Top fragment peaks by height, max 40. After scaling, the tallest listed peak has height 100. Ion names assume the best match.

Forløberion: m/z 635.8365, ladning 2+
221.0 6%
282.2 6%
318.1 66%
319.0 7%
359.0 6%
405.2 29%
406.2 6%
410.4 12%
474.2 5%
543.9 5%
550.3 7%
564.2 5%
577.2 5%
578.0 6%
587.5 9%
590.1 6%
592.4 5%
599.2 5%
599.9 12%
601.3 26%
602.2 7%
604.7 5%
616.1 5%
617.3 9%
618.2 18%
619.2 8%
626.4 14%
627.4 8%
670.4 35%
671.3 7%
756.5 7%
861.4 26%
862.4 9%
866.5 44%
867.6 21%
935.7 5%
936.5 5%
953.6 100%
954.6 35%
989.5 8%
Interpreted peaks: 221.0 y2+; 282.2 b3+; 318.1 y3+; 405.2 y4+; 406.2 y4+ isotope; 410.4 b4+; 601.3 y6+; 602.2 y6+ isotope; 670.4 b6+; 671.3 b6+ isotope; 861.4 y8+; 862.4 y8+ isotope; 866.5 b8+; 867.6 b8+ isotope; 953.6 b9+; 954.6 b9+ isotope; 989.5 y9+
Peptide matches: {"APLKPYPVSPSD": "99%"}
Mods: none; Chemical formula: C59H91N13O18; Error: -1.6 ppm; Cleavages seen: 6 of 11; Protein's organism: Homo sapiens; Peptide ends: one end was not made by the enzyme; Stretches of unproven order: A1-L3, P5-Y6, P7-V8, S11-D12

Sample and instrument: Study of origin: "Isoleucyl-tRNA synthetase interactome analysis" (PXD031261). The sample was prepared from Homo sapiens. The proteins underwent trypsin digestion. The peptide ions were fragmented by CID; the mass spectrometer was Orbitrap Fusion Lumos. Fragment tolerance: 0.5 m/z.